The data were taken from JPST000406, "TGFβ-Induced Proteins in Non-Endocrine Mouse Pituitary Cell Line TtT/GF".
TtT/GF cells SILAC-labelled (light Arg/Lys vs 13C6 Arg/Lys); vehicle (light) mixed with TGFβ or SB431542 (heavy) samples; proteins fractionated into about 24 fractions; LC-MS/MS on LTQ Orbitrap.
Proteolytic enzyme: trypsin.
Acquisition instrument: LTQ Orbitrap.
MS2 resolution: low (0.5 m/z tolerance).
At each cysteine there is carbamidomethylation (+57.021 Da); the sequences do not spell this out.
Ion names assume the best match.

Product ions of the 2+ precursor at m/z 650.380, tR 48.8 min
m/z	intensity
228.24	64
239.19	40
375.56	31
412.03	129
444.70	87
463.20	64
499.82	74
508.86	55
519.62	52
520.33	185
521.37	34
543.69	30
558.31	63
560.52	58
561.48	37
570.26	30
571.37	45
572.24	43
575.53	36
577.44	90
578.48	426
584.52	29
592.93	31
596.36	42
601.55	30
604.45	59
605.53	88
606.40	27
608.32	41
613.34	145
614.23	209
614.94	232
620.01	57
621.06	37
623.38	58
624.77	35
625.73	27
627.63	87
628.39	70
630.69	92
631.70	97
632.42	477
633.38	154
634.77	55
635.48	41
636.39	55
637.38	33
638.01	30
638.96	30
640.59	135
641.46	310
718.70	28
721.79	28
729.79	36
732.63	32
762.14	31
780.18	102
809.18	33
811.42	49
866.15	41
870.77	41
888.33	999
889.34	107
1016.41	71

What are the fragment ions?
b4 = 412.03, y9++ = 444.70, y4 = 463.20, y5 = 520.33, y5 isotope = 521.37, p-H2O++ = 641.46, b8 = 780.18, y9 = 888.33, y9 isotope = 889.34, y10 = 1016.41

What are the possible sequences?
IAVQPGTLGPQGR[Label:13C(6)], 99%

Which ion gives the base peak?
The peak at m/z 888.33 is y9: the last 9 residues (PGTLGPQGR), charge 1+.

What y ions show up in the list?
y4, y5, y9 and y10.

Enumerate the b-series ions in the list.
b4 and b8.

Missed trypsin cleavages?
None were missed.